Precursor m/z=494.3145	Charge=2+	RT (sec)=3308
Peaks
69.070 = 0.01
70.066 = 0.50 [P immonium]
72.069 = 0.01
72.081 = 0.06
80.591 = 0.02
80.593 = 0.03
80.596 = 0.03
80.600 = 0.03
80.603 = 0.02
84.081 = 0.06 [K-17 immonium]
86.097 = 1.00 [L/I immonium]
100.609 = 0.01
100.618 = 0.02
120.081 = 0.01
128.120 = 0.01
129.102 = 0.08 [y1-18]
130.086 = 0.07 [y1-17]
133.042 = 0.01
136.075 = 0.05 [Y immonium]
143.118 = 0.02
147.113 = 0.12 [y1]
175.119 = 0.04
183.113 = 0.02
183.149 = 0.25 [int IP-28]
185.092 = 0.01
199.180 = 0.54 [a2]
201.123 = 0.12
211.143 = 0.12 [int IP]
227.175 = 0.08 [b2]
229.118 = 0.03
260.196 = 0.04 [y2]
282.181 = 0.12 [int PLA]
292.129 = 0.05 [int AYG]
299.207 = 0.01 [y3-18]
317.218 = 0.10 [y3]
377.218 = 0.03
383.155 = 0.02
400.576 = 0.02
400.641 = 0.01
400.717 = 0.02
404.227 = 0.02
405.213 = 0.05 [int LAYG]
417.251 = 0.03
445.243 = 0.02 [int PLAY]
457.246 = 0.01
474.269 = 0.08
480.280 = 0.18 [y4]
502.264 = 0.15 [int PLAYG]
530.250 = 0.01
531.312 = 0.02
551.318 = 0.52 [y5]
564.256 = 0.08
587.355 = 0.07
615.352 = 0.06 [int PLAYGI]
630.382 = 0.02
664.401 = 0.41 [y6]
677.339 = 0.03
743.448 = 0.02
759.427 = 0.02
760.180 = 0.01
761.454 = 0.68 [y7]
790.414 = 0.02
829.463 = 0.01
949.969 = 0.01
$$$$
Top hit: LIPLAYGIK
Certainty: confident
Could also be: none
Calculated monoisotopic mass: 986.6165 Da; Bond coverage: 7 of 8; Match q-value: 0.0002; Measured neutral mass: 986.614 Da

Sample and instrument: The biological source of the sample is Schistosoma mansoni. The peptides come from proteins digested with trypsin. MS instrument: Q Exactive HF.